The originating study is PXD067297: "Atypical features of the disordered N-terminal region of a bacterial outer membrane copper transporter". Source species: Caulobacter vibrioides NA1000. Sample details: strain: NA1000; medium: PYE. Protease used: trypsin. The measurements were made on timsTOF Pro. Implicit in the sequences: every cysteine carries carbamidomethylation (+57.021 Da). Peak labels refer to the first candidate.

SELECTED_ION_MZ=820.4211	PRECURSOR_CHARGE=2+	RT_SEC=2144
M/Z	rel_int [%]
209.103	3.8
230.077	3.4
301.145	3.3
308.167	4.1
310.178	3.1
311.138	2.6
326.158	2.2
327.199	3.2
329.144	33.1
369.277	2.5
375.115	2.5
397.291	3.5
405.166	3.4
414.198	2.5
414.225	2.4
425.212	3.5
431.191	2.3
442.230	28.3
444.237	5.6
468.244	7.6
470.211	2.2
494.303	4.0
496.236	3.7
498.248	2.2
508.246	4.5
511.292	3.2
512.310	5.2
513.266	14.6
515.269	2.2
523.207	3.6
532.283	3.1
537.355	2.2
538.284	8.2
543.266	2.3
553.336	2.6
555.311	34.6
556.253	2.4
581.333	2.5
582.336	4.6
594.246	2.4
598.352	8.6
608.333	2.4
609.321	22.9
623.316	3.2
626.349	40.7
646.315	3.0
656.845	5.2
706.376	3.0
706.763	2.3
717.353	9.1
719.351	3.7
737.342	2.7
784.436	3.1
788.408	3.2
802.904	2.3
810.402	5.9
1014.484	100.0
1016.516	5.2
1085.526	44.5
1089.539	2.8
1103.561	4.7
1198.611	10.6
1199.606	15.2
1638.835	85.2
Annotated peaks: 1014.484 -> y9, 1085.526 -> y10, 626.349 -> b6, 555.311 -> b5, 329.144 -> b3, 442.230 -> b4, 609.321 -> b6-NH3, 1199.606 -> y11+i, 1198.611 -> y11, 717.353 -> y6, 598.352 -> a6, 538.284 -> b5-NH3, 230.077 -> b2, 646.315 -> y5, 706.376 -> b7-NH3, 311.138 -> b3-H2O, 608.333 -> b6-H2O, 543.266 -> y10^2
Possible identities:
1. DNVLLAPEAAQDEVR | 99%
Mods: none
Calculated mass: 1638.8213 Da
Backbone bonds with an ion: 7 of 14
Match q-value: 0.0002
Protein: Putative aldolase class 2 protein CC_1201 (CC_1201, Q9A8Z4)
Protein positions: 212-226
Taxon: Caulobacter vibrioides
Order not shown by the fragments: D1-N2, P7-A9, Q11-R15